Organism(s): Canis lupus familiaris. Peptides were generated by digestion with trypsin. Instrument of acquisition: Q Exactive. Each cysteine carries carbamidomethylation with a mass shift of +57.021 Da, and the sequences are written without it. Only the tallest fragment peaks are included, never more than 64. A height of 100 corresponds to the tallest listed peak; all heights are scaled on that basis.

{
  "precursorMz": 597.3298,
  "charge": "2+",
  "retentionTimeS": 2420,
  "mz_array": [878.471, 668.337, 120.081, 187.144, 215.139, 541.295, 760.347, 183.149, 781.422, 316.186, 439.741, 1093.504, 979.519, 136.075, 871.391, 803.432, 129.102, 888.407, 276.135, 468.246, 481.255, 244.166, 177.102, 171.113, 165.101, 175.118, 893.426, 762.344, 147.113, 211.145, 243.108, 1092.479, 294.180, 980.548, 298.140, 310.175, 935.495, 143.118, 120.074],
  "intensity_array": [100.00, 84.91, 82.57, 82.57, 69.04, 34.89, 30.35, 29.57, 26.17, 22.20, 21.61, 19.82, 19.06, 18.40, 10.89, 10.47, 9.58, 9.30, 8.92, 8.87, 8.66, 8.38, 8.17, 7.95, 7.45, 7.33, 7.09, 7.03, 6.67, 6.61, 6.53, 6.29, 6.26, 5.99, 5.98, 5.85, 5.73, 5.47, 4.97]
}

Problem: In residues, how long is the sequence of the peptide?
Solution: 11 residues.

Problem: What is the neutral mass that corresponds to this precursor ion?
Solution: Evaluating 2 × (m/z − 1.00728) gives 1192.645 Da.

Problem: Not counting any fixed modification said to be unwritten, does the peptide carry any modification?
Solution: None to report.

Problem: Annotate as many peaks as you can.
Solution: 136.08 imm Y; 175.12 y1; 183.15 internal PI-28; 187.14 a2; 211.15 internal PI; 215.14 b2; 316.19 b3; 439.74 y8^2+; 481.26 y9-18^2+; 668.34 y6; 781.42 y7; 878.47 y8; 979.52 y9

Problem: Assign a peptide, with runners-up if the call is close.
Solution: TLTPISTAYAR (99%)

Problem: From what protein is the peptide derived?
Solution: Bifunctional purine biosynthesis protein ATIC (ATIC, A0A8I3PLT1), residues 295 to 305 (other genes whose proteins hold it: 6).

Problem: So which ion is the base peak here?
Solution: m/z 878.471 is identified as y8, representing the last 8 residues (PISTAYAR), charge 1+.